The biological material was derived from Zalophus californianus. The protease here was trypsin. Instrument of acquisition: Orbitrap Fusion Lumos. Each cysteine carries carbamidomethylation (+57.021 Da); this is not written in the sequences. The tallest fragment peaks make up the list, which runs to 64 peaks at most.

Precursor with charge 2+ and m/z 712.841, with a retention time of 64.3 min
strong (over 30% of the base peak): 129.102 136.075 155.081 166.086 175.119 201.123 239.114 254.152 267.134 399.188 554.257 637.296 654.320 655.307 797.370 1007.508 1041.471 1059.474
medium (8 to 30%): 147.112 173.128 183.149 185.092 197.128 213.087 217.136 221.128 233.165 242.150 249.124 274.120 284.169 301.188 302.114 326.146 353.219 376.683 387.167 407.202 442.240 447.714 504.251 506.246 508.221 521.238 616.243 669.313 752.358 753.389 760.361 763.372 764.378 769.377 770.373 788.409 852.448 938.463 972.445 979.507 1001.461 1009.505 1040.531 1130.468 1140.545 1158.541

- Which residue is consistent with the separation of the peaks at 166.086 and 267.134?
  The residue mass of threonine (T) is 101.048, which matches the gap of 101.048.

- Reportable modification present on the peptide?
  Nope.

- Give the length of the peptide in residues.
  A total of 13 residues.

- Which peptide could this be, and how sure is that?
  * THSVETPYGSVTF (0.99)

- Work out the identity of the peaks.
  166.086 -> y(1)+ | 267.134 -> y(2)+ | 770.373 -> y(7)+ | 239.114 -> b(2)+ | 326.146 -> b(3)+ | 554.257 -> b(5)+ | 655.307 -> b(6)+ | 752.358 -> b(7)+ | 376.683 -> b(7)++ | 972.445 -> b(9)+ | 1059.474 -> b(10)+ | 1158.541 -> b(11)+ | 249.124 -> y(2)-H2O+ | 407.202 -> b(4)-H2O+ | 637.296 -> b(6)-H2O+ | 1041.471 -> b(10)-H2O+ | 521.238 -> b(10)-H2O++ | 173.128 -> int(VT-CO) | 201.123 -> int(VT) | 136.075 -> Y immonium